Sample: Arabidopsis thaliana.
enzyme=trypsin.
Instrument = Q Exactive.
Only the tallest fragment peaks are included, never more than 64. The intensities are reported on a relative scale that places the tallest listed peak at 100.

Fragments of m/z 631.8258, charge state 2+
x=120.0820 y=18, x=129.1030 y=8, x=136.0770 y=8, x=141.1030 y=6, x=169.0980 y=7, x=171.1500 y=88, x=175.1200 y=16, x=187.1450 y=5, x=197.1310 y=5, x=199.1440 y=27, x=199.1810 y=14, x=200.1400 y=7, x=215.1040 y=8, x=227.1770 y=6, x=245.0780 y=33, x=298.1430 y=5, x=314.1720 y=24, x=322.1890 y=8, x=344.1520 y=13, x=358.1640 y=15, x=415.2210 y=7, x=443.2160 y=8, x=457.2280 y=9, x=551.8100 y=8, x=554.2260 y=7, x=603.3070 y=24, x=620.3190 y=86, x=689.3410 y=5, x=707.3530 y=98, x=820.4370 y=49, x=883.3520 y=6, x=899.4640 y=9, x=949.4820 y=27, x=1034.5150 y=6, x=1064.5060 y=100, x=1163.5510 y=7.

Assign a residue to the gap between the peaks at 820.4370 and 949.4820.
The gap comes to 129.0450. The residue that fits is glutamate (E), residue mass 129.0426.

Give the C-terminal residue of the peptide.
Arginine, R.

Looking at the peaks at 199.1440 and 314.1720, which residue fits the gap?
The interval measures 115.0280 and matches aspartate (D), residue mass 115.0269.

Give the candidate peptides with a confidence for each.
VVDELSPSNFR
Certainty: high, 99%

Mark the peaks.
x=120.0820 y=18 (imm F), x=129.1030 y=8 (?), x=136.0770 y=8 (?), x=141.1030 y=6 (?), x=169.0980 y=7 (?), x=171.1500 y=88 (a2), x=175.1200 y=16 (y1), x=187.1450 y=5 (?), x=197.1310 y=5 (?), x=199.1440 y=27 (b2), x=199.1810 y=14 (?), x=200.1400 y=7 (?), x=215.1040 y=8 (internal-VD), x=227.1770 y=6 (?), x=245.0780 y=33 (internal-DE), x=298.1430 y=5 (?), x=314.1720 y=24 (b3), x=322.1890 y=8 (y2), x=344.1520 y=13 (?), x=358.1640 y=15 (internal-DEL), x=415.2210 y=7 (a4), x=443.2160 y=8 (b4), x=457.2280 y=9 (internal-VDEL), x=551.8100 y=8 (?), x=554.2260 y=7 (?), x=603.3070 y=24 (?), x=620.3190 y=86 (y5), x=689.3410 y=5 (y6-H2O), x=707.3530 y=98 (y6), x=820.4370 y=49 (y7), x=883.3520 y=6 (?), x=899.4640 y=9 (?), x=949.4820 y=27 (y8), x=1034.5150 y=6 (?), x=1064.5060 y=100 (y9), x=1163.5510 y=7 (?).

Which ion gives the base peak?
Peak at m/z 1064.5060, assigned y9: the last 9 residues (DELSPSNFR), charge 1+.

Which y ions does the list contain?
y1, y2, y5, y6, y7, y8 and y9.